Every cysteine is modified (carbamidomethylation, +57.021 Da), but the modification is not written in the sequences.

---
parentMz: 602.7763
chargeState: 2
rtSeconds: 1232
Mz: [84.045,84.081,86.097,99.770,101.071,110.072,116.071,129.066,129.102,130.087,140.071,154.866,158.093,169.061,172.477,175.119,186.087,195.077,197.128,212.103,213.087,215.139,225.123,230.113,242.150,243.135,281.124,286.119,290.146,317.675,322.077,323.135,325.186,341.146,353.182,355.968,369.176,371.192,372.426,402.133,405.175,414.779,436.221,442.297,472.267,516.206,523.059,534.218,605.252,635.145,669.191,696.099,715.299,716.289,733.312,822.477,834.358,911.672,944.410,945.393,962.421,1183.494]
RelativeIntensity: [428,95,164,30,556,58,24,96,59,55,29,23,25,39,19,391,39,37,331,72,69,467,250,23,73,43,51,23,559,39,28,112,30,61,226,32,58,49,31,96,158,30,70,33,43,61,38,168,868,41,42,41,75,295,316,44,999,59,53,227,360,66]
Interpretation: ELQTQAEDDR (confidence 99%)
Elemental formula: C47H77N15O22 | Calculated mass: 1203.5368 Da | Share of listed intensity explained: 77% | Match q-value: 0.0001 | Neutral mass: 1203.538 Da | Order taken from the database: E1-L2
Peak labels:
mz,ion
84.045,imm E-H2O
86.097,imm L/I
101.071,imm Q
158.093,y1-NH3
175.119,y1
212.103,internal QT-H2O
215.139,a2
225.123,b2-H2O
230.113,internal QT
242.150,internal LQ
243.135,b2
290.146,y2
353.182,b3-H2O
371.192,b3
405.175,y3
516.206,y4-H2O
534.218,y4
605.252,y5
715.299,y6-H2O
716.289,y6-NH3
733.312,y6
834.358,y7
944.410,y8-H2O
945.393,y8-NH3
962.421,y8

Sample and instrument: The sample originates from Schistosoma mansoni. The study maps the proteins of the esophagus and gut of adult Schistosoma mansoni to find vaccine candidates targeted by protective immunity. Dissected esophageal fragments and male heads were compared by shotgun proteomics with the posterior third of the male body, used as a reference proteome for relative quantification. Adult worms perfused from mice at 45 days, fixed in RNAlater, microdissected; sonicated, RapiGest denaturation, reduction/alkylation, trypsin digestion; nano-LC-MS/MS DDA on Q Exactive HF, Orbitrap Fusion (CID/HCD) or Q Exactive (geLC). Digest: trypsin.